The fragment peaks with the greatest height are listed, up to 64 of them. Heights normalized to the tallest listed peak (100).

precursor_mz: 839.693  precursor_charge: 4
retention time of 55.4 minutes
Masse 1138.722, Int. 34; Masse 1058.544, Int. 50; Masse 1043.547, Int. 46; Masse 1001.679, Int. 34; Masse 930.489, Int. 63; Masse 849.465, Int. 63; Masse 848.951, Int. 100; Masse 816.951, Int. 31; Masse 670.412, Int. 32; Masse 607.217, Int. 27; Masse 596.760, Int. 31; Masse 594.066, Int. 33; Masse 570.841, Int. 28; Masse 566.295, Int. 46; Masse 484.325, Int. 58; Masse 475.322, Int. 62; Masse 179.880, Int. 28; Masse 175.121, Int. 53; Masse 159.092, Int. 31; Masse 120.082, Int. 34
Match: (+304.21)-RK(+304.21)DNEC(+57.02)LGDYPEVLQEMWPVLR (confidence 90%)
Formula: C136[13C]14H237N35[15N]4O43S2; Cleavages seen: 7 of 21; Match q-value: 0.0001; Protein's organism: Mus musculus; Neutral mass: 3354.743 Da; Order taken from the database: R1-D9, Y10-E12, V13-L14, E16-M17, P19-L21
Peaks accounted for:
| m/z | ion |
|---|---|
| 175.121 | y1 |
| 484.325 | y4 |
| 670.412 | y5 |
| 930.489 | y7 |
| 1058.544 | y8 |
| 848.951 | b9^2+ |
| 566.295 | b9^3+ |
| 1043.547 | b12^2+ |
| 159.092 | imm(W) |

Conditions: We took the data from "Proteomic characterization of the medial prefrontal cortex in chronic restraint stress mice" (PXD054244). The sample material stems from Mus musculus. Digest: trypsin. These spectra were measured on Orbitrap Fusion Lumos.